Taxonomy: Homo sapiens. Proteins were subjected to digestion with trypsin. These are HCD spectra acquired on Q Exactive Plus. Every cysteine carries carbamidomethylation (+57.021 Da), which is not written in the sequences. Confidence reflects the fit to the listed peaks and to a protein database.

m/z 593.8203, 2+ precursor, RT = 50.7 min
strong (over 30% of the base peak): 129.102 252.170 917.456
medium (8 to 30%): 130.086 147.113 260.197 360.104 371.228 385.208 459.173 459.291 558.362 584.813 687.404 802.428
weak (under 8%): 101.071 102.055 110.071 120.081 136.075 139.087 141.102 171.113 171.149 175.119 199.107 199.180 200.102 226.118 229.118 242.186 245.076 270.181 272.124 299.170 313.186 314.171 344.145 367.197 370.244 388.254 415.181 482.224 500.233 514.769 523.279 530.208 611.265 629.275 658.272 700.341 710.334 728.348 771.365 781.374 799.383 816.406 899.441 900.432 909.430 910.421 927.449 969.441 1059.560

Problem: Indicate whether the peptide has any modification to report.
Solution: Yes. Reportable: formylation on the N-terminus.

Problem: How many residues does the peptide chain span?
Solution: Peptide length = 10 residues.

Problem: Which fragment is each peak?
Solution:
147.113 → y1 +K
260.197 → y2 +L
388.254 → y3 +Q
459.291 → y4 +A
558.362 → y5 +V
687.404 → y6 +E
802.428 → y7 +D
917.456 → y8 +D
523.279 → y9^2 +K
270.181 → b2 +[+27.9949]-LK
385.208 → b3 +D
500.233 → b4 +D
629.275 → b5 +E
728.348 → b6 +V
799.383 → b7 +A
927.449 → b8 +Q
129.102 → y1-H2O
130.086 → y1-NH3
370.244 → y3-H2O
371.228 → y3-NH3
899.441 → y8-H2O
900.432 → y8-NH3
514.769 → y9-NH3^2
252.170 → b2-H2O
367.197 → b3-H2O
482.224 → b4-H2O
611.265 → b5-H2O
710.334 → b6-H2O
781.374 → b7-H2O
909.430 → b8-H2O
910.421 → b8-NH3
242.186 → a2
584.813 → prec-H2O^2
171.113 → int. VA
200.102 → int. AQ
229.118 → int. EV
245.076 → int. DE
299.170 → int. VAQ
313.186 → int. AQL
344.145 → int. DEV
360.104 → int. DDE
415.181 → int. DEVA
459.173 → int. DDEV
101.071 → imm Q
102.055 → imm E

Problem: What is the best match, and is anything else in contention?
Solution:
1) [+27.9949]-LKDDEVAQLK	90%

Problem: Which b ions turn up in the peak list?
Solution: b2, b3, b4, b5, b6, b7 and b8.

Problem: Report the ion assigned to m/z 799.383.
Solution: The m/z 799.383 peak is b7, meaning the first 7 residues (LKDDEVA), charge 1+.

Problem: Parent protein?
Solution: L-lactate dehydrogenase B chain (LDHB, P07195), residues 309 to 318.

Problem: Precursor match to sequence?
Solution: The m/z calculates to 593.8193, so the error is +1.6 ppm.